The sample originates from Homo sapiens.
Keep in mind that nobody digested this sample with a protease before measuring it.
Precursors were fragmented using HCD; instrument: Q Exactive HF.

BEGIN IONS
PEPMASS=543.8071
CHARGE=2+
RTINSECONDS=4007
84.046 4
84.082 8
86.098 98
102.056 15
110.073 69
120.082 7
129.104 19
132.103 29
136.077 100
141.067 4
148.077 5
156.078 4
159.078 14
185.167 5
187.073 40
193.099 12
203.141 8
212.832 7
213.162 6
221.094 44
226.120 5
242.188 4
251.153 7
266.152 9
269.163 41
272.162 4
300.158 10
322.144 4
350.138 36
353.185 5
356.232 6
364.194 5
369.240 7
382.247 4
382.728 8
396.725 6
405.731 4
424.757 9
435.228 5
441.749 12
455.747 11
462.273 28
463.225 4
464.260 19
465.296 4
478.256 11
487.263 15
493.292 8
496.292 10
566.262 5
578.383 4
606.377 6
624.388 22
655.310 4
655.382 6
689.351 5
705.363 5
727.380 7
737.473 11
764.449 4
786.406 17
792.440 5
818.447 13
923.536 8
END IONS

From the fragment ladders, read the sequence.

Precursor: m/z 543.8071; charge: 2+; neutral mass: 1085.600 Da.

Start at 19.018 (water plus a proton) and follow the y series from the C-terminus:
y1 132.103: +113.085 = L/I
y2 269.163: +137.060 = H
y3 382.247: +113.084 = L/I
y4 496.292: +114.045 = N
y5 624.388: +128.096 = K
y6 737.473: +113.085 = L/I
y(n) 923.536: +186.063 = possibly W, or A + D, or E + G (order not shown)
From the end of the y ladder to the whole peptide (MH+): 163.07 = Y

b series from the N-terminal end, starting value H+ (1.007):
b2 221.094: +220.087 = possibly G + Y (order not shown)
b3 350.138: +129.044 = E
b4 463.225: +113.087 = L/I
b6 705.363: +242.138 = possibly E + L/I, or K + N (order not shown)
b7 818.447: +113.084 = L/I
Last b ion to MH+ minus water: 250.15 = possibly H + L/I (order not shown)

The complement of y 923.536 lies 57.02 from b 221.094: G

Match: YGEIKNIHL, calculated mass 1085.587 Da. The steps do not tell L from I, so the letters chosen there are not shown by the ladders.

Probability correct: 99%
Peak identities:
* 136.077 = imm(Y)
* 86.098 = imm(L/I)
* 110.073 = imm(H)
* 221.094 = b2
* 269.163 = y2
* 187.073 = int(GE)
* 350.138 = b3
* 132.103 = y1
* 462.273 = y8 2+
* 624.388 = y5
* 102.056 = imm(E)
* 159.078 = int(GE-CO)
* 818.447 = b7
* 193.099 = a2
* 478.256 = b8 2+
* 737.473 = y6
* 496.292 = y4
* 300.158 = int(GEI)
* 424.757 = y7-H2O 2+
* 493.292 = int(KNIH)
* 923.536 = y8
* 84.082 = imm(K-NH3)
* 369.240 = y6 2+
* 251.153 = y2-H2O
* 356.232 = int(IKN)
* 705.363 = b6
* 353.185 = b6 2+
* 435.228 = a4
* 242.188 = int(IK)
* 382.247 = y3
* 322.144 = a3
* 84.046 = imm(E-H2O)
* 463.225 = b4